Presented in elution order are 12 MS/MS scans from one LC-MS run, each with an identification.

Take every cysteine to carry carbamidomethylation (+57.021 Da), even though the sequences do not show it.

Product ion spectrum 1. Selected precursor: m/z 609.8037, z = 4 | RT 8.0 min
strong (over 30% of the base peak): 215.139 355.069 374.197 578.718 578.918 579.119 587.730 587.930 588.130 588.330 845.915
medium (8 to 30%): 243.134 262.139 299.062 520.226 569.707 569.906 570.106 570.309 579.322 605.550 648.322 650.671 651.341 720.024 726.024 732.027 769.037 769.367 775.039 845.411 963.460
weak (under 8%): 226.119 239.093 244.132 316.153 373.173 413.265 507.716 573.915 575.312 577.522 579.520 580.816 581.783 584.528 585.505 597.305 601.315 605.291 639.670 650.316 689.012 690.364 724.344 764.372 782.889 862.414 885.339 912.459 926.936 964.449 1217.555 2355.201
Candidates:
  IEEDKKETEDKKTDVKEEDK | 99%
Organism: Homo sapiens | Order taken from the database: K5-E7, T8-D10, D19-K20
Peak assignments:
a(2)	215.139
b(2)	243.134
y(2)-H2O	244.132
y(2)	262.139
y(5)-NH3(2+)	316.153
y(3)-H2O	373.173
y(6)(2+)	374.197
y(4)	520.226
y(10)-H2O(2+)	601.315
p-NH3(4+)	605.550
b(16)(3+)	639.670
y(5)	648.322
y(16)(3+)	650.671
y(17)(3+)	689.012
y(18)(3+)	732.027
y(19)(3+)	775.039
y(13)(2+)	782.889
b(14)(2+)	845.411
b(14)(2+)+i	845.915
y(7)	862.414
y(8)	963.460
b(10)	1217.555

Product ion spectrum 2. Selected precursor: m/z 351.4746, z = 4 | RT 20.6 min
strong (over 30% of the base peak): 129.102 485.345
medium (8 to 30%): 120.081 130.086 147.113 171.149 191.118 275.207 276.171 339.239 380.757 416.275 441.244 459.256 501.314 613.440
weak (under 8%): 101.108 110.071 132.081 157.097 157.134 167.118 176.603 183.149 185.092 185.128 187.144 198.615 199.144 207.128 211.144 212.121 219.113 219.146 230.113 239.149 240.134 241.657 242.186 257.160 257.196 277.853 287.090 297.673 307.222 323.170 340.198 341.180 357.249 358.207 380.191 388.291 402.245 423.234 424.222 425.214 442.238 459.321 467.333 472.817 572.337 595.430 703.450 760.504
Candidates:
  KQTTLAFKPIKK | 99%
Organism: Homo sapiens | Order taken from the database: K1-Q2
Peak assignments:
a(1)	101.108
b(2)-H2O(2+)	120.081
y(1)-H2O	129.102
y(1)-NH3	130.086
y(1)	147.113
internal LA-CO	157.134
internal PI-CO	183.149
internal LA	185.128
internal AF-CO	191.118
internal PI	211.144
internal AF	219.113
internal QT	230.113
b(2)-H2O	239.149
b(2)-NH3	240.134
internal IK	242.186
b(2)	257.160
y(2)-H2O	257.196
y(2)	275.207
internal FK	276.171
y(7)(3+)	277.853
y(5)(2+)	307.222
internal KPI	339.239
b(3)-H2O	340.198
b(3)-NH3	341.180
b(3)	358.207
y(6)(2+)	380.757
y(3)	388.291
y(7)(2+)	416.275
b(4)-H2O	441.244
b(4)	459.256
y(4)-H2O	467.333
y(8)(2+)	472.817
y(4)	485.345
b(5)	572.337
y(5)	613.440
y(6)	760.504

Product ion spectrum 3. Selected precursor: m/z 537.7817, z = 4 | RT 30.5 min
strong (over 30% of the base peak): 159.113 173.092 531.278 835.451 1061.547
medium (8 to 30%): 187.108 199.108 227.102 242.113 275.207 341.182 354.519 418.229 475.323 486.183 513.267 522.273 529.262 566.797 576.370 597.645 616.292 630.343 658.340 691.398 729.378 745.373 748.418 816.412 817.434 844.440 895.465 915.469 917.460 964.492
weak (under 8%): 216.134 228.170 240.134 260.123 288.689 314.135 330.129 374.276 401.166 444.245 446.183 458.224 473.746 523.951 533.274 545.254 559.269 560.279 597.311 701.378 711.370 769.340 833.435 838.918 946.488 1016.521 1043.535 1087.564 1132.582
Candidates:
  TASVLSKDDVAPESGDTTVKK | 99%
Organism: Homo sapiens | Order taken from the database: T1-A2, S6-D9
Peak assignments:
y(4)(3+)	159.113
b(2)	173.092
internal SV	187.108
internal PE-CO	199.108
internal SK	216.134
internal PE	227.102
internal VK	228.170
b(3)-H2O	242.113
b(3)	260.123
y(2)	275.207
y(5)(2+)	288.689
internal PES	314.135
internal DDV	330.129
b(4)-H2O	341.182
y(10)(3+)	354.519
y(3)	374.276
internal DDVA	401.166
y(8)(2+)	418.229
internal LSKD	444.245
internal KDDV	458.224
y(9)-H2O(2+)	473.746
y(4)	475.323
internal PESGD	486.183
y(10)-H2O(2+)	522.273
y(10)(2+)	531.278
p-H2O(4+)	533.274
y(11)(2+)	566.797
y(5)	576.370
y(17)(3+)	597.311
y(17)(3+)+i	597.645
y(6)	691.398
y(7)	748.418
y(8)-H2O	817.434
y(8)	835.451
y(16)(2+)	838.918
y(17)(2+)	895.465
b(9)	917.460
y(9)-H2O	946.488
y(9)	964.492
b(10)	1016.521
y(10)-H2O	1043.535
y(10)	1061.547
b(11)	1087.564
y(11)	1132.582

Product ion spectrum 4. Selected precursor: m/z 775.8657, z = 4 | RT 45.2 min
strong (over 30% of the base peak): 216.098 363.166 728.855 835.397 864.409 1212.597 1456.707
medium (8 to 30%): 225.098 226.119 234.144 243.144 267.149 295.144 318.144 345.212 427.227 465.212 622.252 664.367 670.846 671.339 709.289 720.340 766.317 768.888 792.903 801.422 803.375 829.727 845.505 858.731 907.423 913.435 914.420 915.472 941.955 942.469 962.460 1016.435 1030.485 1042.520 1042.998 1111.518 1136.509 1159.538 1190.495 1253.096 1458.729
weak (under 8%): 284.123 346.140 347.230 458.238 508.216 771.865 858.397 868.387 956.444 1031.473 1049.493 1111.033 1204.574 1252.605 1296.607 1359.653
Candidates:
  TNFFSPGEHSNPSNKPTVEDNHGPYISK | 99%
Organism: Homo sapiens | Order taken from the database: T1-N2, P6-E8, S10-N11, P12-N14, T17-V18, G23-Y25, S27-K28
Peak assignments:
b(2)	216.098
internal HS	225.098
y(2)	234.144
internal NK	243.144
internal FF-CO	267.149
internal PGE	284.123
internal FF	295.144
internal GPY	318.144
b(3)-NH3	346.140
y(3)	347.230
b(3)	363.166
internal PSNK	427.227
y(8)(2+)	458.238
internal PGEHS	508.216
y(6)	664.367
y(13)-NH3(2+)	720.340
y(13)(2+)	728.855
y(14)(2+)	792.903
y(7)	801.422
y(23)(3+)	835.397
y(24)(3+)	864.409
y(25)(3+)	913.435
y(8)	915.472
y(17)(2+)	941.955
b(26)(3+)	956.444
y(26)(3+)	962.460
y(9)	1030.485
y(19)(2+)	1042.520
y(20)(2+)	1111.033
y(10)	1159.538
y(23)(2+)	1252.605
y(23)(2+)+i	1253.096
y(12)	1359.653
y(13)	1456.707

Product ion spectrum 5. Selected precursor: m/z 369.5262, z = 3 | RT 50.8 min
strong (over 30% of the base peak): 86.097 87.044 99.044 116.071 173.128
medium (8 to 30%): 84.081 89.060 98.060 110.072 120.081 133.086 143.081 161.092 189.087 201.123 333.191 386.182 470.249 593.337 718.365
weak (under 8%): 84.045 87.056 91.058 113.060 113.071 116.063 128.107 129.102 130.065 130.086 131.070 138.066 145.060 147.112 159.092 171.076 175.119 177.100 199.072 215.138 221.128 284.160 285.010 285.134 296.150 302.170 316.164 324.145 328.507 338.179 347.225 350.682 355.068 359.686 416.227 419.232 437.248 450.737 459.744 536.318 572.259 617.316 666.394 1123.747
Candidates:
  STSLTFHWK | 99%
Organism: Homo sapiens | Order taken from the database: S1-T2
Peak assignments:
imm. K-NH3	84.081
imm. L/I	86.097
imm. H	110.072
imm. F	120.081
y(1)-H2O	129.102
y(1)-NH3	130.086
y(1)	147.112
imm. W	159.092
a(2)	161.092
b(2)-H2O	171.076
b(2)	189.087
internal TSL-H2O	284.160
internal TSL	302.170
y(2)-NH3	316.164
y(2)	333.191
y(5)-H2O(2+)	350.682
y(5)(2+)	359.686
internal TFH	386.182
y(6)(2+)	416.227
y(7)-H2O(2+)	450.737
y(7)(2+)	459.744
y(3)	470.249
internal TFHW	572.259
y(4)	617.316
y(5)	718.365

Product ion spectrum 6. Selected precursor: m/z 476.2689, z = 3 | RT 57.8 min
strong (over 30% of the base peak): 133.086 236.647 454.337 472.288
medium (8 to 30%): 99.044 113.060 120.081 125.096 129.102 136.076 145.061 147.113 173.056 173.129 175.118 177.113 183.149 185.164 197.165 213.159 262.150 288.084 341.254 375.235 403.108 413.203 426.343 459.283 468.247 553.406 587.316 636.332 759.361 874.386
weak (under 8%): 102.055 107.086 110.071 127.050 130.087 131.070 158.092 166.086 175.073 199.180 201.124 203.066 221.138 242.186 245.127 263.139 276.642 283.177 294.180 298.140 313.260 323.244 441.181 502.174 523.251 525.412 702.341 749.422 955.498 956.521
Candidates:
  KLVIVN[+0.9840]GDDPLSR | 99%
Organism: Homo sapiens | Order taken from the database: K1-L2
Peak assignments:
internal N[+0.9840]G-CO	145.061
y(1)-NH3	158.092
internal N[+0.9840]G	173.056
internal LS-CO	173.129
y(1)	175.118
internal LV-CO	185.164
internal LS	201.124
internal LV	213.159
y(4)(2+)	236.647
b(2)	242.186
y(2)-NH3	245.127
y(2)	262.150
internal N[+0.9840]GD	288.084
a(3)	313.260
b(3)-H2O	323.244
b(3)	341.254
y(3)	375.235
internal N[+0.9840]GDD	403.108
internal DPLS	413.203
a(4)	426.343
b(4)	454.337
y(4)	472.288
a(5)	525.412
b(5)	553.406
y(5)	587.316
y(6)	702.341
y(7)	759.361
y(8)	874.386

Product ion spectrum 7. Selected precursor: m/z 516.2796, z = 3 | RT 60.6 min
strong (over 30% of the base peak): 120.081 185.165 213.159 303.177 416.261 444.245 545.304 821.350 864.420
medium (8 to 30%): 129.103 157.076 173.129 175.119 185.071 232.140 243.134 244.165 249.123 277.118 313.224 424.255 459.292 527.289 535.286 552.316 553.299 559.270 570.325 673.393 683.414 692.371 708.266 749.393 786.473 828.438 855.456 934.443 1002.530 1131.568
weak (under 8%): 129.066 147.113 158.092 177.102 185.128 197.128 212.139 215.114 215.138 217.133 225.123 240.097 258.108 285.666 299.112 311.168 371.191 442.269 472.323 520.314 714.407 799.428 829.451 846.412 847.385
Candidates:
  KALEQLN[+0.9840]GFELAGR | 99%
Organism: Homo sapiens | Order taken from the database: K1-L3
Peak assignments:
imm. F	120.081
internal AG	129.066
y(1)-NH3	158.092
y(1)	175.119
internal AL	185.128
y(2)-NH3	215.114
internal LE-CO	215.138
internal LE-H2O	225.123
y(2)	232.140
internal EQ-H2O	240.097
internal LE	243.134
internal FE-CO	249.123
internal EQ	258.108
internal FE	277.118
b(5)(2+)	285.666
y(3)	303.177
b(3)	313.224
internal LEQ	371.191
y(4)	416.261
b(4)-H2O	424.255
b(4)	442.269
y(5)-H2O	527.289
y(5)	545.304
b(5)-H2O	552.316
b(5)-NH3	553.299
b(5)	570.325
b(6)	683.414
y(6)	692.371
y(7)	749.393
y(8)-H2O	846.412
b(8)	855.456
y(8)	864.420
b(9)	1002.530
b(10)	1131.568

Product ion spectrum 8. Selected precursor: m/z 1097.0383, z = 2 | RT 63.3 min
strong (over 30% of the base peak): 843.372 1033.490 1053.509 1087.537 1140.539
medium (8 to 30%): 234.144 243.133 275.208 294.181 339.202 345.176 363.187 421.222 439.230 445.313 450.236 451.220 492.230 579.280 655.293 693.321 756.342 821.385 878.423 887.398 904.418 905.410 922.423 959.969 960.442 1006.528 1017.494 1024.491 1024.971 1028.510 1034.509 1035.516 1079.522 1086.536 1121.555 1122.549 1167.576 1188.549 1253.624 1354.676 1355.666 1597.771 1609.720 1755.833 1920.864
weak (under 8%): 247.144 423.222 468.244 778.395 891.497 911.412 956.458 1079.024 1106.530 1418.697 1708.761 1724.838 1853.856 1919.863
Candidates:
  QPLEQNQTISPLSTYEESK selected as M+1 | 90%
Organism: Homo sapiens | Order taken from the database: Q1-L3, Q5-Q7, S18-K19
Peak assignments:
y(2)	234.144
internal LE	243.133
b(3)	339.202
y(3)-H2O	345.176
y(3)	363.187
b(4)-H2O	450.236
b(4)-NH3	451.220
b(4)	468.244
y(4)	492.230
b(5)-NH3	579.280
y(5)	655.293
b(6)-NH3	693.321
y(6)	756.342
b(7)-NH3	821.385
y(7)	843.372
b(8)-NH3	922.423
y(8)	956.458
b(9)-NH3	1035.516
y(9)	1053.509
p-H2O(2+)	1087.537
b(10)-H2O	1121.555
b(10)-NH3	1122.549
y(10)	1140.539
y(11)	1253.624
y(12)	1354.676
y(15)	1724.838

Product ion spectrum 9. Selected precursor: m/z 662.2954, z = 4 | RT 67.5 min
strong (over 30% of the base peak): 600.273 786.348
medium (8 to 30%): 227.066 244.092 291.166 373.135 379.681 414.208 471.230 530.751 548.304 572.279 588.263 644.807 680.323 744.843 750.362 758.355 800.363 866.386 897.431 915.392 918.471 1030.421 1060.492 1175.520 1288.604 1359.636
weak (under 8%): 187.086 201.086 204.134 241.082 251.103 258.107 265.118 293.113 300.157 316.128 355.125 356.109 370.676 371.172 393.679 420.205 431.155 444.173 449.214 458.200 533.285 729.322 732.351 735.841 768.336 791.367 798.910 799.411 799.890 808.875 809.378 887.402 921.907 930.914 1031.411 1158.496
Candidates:
  GRAEGEWEDQEALDYFSDKESGK | 99%
Organism: Homo sapiens | Order taken from the database: G1-E4, S17-D18, G22-K23
Peak assignments:
internal AE	201.086
y(2)	204.134
internal DQ	244.092
internal QE	258.107
y(3)	291.166
internal ALD	300.157
internal EW	316.128
internal EDQ-H2O	355.125
internal EDQ	373.135
b(7)(2+)	393.679
b(4)	414.208
y(4)	420.205
internal WED	431.155
internal DQEA	444.173
y(8)(2+)	449.214
b(8)(2+)	458.200
b(5)	471.230
y(9)(2+)	530.751
y(5)	548.304
a(6)	572.279
y(10)(2+)	588.263
b(6)	600.273
y(11)(2+)	644.807
y(12)(2+)	680.323
y(7)-H2O	732.351
y(13)-H2O(2+)	735.841
y(13)(2+)	744.843
y(7)	750.362
a(7)	758.355
b(7)-H2O	768.336
b(7)	786.348
y(14)-NH3(2+)	800.363
y(14)(2+)	808.875
y(14)(2+)+i	809.378
y(15)(2+)	866.386
a(8)	887.402
y(8)	897.431
b(8)	915.392
y(16)-H2O(2+)	921.907
y(16)(2+)	930.914
b(9)	1030.421
y(9)	1060.492
y(10)	1175.520
y(11)	1288.604
y(12)	1359.636

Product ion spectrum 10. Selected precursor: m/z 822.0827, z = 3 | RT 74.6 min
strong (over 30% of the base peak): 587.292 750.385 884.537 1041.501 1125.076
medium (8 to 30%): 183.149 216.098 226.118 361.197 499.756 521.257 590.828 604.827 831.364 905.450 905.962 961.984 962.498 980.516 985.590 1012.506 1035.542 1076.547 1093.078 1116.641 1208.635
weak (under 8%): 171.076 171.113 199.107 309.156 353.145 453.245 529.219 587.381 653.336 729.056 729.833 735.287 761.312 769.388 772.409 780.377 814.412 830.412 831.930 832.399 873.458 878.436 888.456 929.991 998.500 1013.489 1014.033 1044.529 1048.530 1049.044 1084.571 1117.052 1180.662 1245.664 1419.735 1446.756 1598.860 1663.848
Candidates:
  TNPGATLSM[+15.9949]RPAPIPIEDPEWR | 90%
Organism: Homo sapiens | Order taken from the database: T1-N2, G4-A5, S8-R10, P11-I14, P15-I16, E17-D18, P19-E20, W21-R22
Peak assignments:
b(2)	216.098
internal PGA	226.118
b(4)-NH3	353.145
y(2)	361.197
y(8)(2+)	521.257
y(4)	587.292
y(11)-NH3(2+)	653.336
y(20)(3+)	750.385
y(6)	831.364
b(17)-NH3(2+)	873.458
y(15)(2+)	905.450
y(16)-CH4SO(2+)	929.991
y(16)(2+)	961.984
y(17)-CH4SO(2+)	980.516
y(17)(2+)	1012.506
y(8)	1041.501
y(19)(2+)	1076.547
y(20)-CH4SO(2+)	1093.078
y(20)(2+)	1125.076
y(12)	1419.735
Looks chimeric with: TPSNEMTPVTIDLVK, 2+, precursor 822.93. Ions: b(2) 199.107, b(7) 761.312, y(9) 985.590, y(10) 1116.641, y(13) 1446.756

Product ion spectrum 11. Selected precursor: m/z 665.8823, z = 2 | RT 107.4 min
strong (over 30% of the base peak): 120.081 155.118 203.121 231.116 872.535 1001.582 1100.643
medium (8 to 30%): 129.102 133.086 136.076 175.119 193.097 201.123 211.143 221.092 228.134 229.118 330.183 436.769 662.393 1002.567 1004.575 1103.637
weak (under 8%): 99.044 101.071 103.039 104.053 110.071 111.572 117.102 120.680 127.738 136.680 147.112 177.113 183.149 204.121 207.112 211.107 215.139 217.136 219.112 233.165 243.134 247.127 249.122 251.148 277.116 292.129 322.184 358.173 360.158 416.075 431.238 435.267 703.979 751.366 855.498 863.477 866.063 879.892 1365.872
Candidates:
  VMVQ[+0.9840]PINLIFR | 99%
Organism: Homo sapiens | Order taken from the database: V1-M2, P5-I6, N7-L8
Peak assignments:
imm. M	104.053
imm. F	120.081
y(1)	175.119
internal PI-CO	183.149
internal VQ[+0.9840]-CO	201.123
a(2)	203.121
internal PI	211.143
internal IN	228.134
internal VQ[+0.9840]	229.118
b(2)	231.116
y(2)	322.184
b(3)	330.183
internal MVQ[+0.9840]	360.158
y(3)	435.267
y(7)(2+)	436.769
y(5)	662.393
y(7)-NH3	855.498
y(7)	872.535
y(8)	1001.582
y(9)	1100.643

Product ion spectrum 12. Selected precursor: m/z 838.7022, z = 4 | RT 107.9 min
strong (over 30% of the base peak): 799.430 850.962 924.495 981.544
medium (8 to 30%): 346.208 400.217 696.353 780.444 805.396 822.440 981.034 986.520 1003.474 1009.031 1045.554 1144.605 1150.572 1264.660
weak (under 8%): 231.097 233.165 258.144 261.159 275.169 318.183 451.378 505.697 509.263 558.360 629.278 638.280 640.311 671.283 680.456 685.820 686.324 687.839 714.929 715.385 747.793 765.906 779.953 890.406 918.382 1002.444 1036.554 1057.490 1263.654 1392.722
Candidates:
  LDTSSEKLEFLQLFGLTTQQQKEELVAQK | 90%
Organism: Homo sapiens | Order taken from the database: L1-F10, T18-E24, L25-V26, Q28-K29
Peak assignments:
internal FL-CO	233.165
y(2)-NH3	258.144
internal FL	261.159
y(2)	275.169
internal LFG	318.183
y(3)	346.208
y(7)-NH3(2+)	400.217
y(5)	558.360
b(12)-NH3(2+)	687.839
b(12)(2+)	696.353
y(12)(2+)	715.385
y(13)(2+)	765.906
y(7)-NH3	799.430
y(14)(2+)	822.440
y(15)(2+)	850.962
y(16)(2+)	924.495
y(17)(2+)	981.034
y(18)-NH3(2+)	1036.554
b(10)	1150.572
b(11)	1263.654
b(11)+i	1264.660

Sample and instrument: The specimen is from Homo sapiens. Recorded for this sample: method: label-free. Cleavage enzyme: trypsin. Fragmentation used: HCD.